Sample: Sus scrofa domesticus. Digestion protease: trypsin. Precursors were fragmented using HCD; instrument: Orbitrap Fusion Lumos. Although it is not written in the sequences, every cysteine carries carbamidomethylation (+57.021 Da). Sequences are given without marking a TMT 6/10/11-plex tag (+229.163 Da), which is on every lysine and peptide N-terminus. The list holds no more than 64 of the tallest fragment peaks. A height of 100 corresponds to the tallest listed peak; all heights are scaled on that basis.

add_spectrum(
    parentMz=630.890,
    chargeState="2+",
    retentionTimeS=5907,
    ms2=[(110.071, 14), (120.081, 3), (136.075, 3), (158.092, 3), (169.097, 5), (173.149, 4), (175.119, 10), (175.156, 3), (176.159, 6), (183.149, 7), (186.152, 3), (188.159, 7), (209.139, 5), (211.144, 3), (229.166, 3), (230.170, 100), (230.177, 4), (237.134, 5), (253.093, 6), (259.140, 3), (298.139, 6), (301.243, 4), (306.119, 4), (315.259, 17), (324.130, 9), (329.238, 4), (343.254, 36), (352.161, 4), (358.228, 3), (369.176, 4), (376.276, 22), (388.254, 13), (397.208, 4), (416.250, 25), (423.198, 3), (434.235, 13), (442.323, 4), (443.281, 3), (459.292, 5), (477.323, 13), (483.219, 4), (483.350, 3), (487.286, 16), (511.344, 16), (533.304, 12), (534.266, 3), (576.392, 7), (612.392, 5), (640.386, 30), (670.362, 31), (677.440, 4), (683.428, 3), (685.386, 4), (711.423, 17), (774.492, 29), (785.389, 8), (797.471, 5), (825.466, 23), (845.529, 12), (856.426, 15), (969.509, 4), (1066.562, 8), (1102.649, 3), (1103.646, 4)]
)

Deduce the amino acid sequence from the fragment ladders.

The 2+ precursor ion, m/z 630.890, has neutral mass 1259.765 Da.

y ladder from the C-terminus, baseline water + proton = 19.018:
y1 376.276: +357.258 = K(+229.16)
y2 477.323: +101.047 = T
y3 576.392: +99.069 = V
y4 677.440: +101.048 = T
y5 774.492: +97.052 = P
y6 845.529: +71.037 = A
MH+ exceeds the last y ion by 415.24, corresponding to W with the terminal +229.16

b series read N-terminus first; origin at a proton (1.007):
b1 416.250: +415.243 = W with the terminal +229.16
b2 487.286: +71.036 = A
b4 685.386: +198.100 = a gap (could be P + T, in either order)
Beyond the last b ion, up to the whole peptide (MH+, less water): 557.38 = an unresolved gap

We match the spectrum to WAPTVTK, calculated mass 1259.764 Da.

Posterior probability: 99%
Peaks accounted for:
intact tag: 230.170
y5: 774.492
b1: 416.250
y1: 376.276
b2: 487.286
y2: 477.323
a1: 388.254
y6: 845.529
y3: 576.392
a2: 459.292
b4: 685.386
y4: 677.440
Likely also present: IPAEANPLADHVSATR (3+, m/z 631.01): y1 175.119, y4 434.235, b3 511.344, y5 533.304, b4 640.386, y6 670.362, b5 711.423, y7 785.389, b6 825.466, y8 856.426, y9 969.509, y10 1066.562